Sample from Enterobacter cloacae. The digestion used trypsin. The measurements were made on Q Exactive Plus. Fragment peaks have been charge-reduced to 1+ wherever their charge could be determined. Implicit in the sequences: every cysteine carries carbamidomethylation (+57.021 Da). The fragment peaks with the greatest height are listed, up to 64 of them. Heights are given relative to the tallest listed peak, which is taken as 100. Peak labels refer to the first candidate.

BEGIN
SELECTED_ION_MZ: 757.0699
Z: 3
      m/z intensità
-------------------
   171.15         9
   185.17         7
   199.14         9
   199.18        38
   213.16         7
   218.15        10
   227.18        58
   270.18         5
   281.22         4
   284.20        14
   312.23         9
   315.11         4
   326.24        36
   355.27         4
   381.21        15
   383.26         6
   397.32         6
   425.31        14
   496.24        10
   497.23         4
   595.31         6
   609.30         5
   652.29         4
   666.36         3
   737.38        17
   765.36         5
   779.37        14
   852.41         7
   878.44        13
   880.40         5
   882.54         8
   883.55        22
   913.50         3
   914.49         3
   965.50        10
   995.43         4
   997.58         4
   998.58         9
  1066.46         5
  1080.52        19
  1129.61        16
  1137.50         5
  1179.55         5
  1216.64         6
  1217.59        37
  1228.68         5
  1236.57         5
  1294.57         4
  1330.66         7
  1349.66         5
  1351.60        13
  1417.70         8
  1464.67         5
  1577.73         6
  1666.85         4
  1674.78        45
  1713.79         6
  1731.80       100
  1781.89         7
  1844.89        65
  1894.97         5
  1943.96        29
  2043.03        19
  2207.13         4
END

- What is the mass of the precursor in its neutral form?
  (m/z − 1.00728) × 3 = 2268.188 Da.

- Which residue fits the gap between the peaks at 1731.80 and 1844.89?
  The gap equals 113.09 and corresponds to leucine or isoleucine (L/I), which has a residue mass of 113.08.

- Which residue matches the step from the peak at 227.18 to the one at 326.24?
  The spacing comes out at 99.06. That corresponds to valine (V), residue mass 99.07.

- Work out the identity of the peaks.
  {"VV-CO internal": 171.15, "LV-CO internal": 185.17, "VV internal": 199.14, "a2": 199.18, "LV internal": 213.16, "y2": 218.15, "b2": 227.18, "VIG internal": 270.18, "LVV internal": 312.23, "GPC internal": 315.11, "b3": 326.24, "y3": 381.21, "a4": 397.32, "b4": 425.31, "y4": 496.24, "y5": 595.31, "y11^2": 609.30, "y7": 737.38, "y8": 852.41, "y9": 965.50, "y10": 1080.52, "y11": 1217.59, "y12": 1330.66, "y13": 1417.70, "y14": 1577.73, "y15": 1674.78, "y16-H2O": 1713.79, "y16": 1731.80, "y17": 1844.89, "y18": 1943.96, "y19": 2043.03}

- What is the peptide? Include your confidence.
  LLVVIGPCSIHDLDAAVDYAK
Assignment confidence: near certain

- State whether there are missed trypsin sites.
  It has none.

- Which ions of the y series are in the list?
  y2, y3, y4, y5, y7, y8, y9, y10, y11, y12, y13, y14, y15, y16, y17, y18 and y19.

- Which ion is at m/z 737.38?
  That peak, m/z 737.38, is y7: the last 7 residues (AAVDYAK), charge 1+.

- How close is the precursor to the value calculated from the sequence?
  The calculated value is m/z 757.0681, and the resulting error is +2.4 ppm.